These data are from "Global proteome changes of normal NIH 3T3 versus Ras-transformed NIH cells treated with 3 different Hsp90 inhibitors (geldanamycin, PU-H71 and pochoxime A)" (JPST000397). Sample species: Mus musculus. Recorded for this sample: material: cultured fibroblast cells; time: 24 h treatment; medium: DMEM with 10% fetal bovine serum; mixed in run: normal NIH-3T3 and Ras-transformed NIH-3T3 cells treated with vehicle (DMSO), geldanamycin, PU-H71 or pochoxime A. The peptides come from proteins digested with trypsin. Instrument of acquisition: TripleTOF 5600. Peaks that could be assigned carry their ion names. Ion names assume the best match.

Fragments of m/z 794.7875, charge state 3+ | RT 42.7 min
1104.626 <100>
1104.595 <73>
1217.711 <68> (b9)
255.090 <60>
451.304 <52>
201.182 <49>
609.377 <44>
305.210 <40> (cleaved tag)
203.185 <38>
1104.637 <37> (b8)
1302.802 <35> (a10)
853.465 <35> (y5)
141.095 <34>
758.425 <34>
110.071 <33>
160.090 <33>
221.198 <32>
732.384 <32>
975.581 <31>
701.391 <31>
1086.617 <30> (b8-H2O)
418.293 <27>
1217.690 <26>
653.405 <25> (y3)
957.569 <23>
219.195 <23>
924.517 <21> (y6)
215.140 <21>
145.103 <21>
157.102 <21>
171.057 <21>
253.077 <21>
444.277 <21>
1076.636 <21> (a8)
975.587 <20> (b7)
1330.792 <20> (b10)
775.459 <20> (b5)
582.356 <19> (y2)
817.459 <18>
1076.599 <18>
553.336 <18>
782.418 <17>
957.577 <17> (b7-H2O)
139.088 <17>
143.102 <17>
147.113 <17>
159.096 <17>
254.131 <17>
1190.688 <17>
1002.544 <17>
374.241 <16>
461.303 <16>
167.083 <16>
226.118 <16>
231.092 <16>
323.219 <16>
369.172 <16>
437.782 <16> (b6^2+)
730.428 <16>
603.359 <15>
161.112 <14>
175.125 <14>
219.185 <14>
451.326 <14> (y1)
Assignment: [iTRAQ8plex]-RVAGSVTELIQAAEAMK[iTRAQ8plex]
Assignment confidence: 0.99
Competing matches: none found
Modified residues: an iTRAQ 8-plex tag on the N-terminus and an iTRAQ 8-plex tag on K17; Elemental formula: C89[13C]14H180N28[15N]2O31S; Calculated mass: 2381.3562 Da; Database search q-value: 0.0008; Protein match: Talin-1 (Tln1, P26039); Protein positions: 2275-2291